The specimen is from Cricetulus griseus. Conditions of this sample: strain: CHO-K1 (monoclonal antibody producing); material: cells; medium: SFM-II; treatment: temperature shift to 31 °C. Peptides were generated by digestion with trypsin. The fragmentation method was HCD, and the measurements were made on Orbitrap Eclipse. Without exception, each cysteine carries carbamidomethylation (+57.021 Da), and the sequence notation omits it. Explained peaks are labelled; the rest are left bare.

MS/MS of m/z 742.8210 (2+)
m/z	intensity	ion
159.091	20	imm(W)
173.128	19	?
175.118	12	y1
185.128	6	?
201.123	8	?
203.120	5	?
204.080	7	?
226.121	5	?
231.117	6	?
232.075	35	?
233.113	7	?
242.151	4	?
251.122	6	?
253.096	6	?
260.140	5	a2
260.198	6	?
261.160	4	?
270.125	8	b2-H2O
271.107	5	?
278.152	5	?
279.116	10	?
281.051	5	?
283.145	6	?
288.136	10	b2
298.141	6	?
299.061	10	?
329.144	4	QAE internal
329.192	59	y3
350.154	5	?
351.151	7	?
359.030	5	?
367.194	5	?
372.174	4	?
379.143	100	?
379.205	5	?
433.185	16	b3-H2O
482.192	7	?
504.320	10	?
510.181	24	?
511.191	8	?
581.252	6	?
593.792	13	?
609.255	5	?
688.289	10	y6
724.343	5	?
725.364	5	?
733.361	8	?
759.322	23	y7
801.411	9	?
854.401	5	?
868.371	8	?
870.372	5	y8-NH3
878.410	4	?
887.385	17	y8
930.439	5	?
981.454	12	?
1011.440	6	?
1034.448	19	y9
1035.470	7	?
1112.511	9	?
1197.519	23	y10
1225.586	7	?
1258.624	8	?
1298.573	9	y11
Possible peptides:
  WTYFQAEDDPGR [confident, 99%]
Calculated mass: 1483.6368 Da; Backbone bonds with an ion: 8 of 11; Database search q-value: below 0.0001; Stretches of unproven order: E7-D9, P10-G11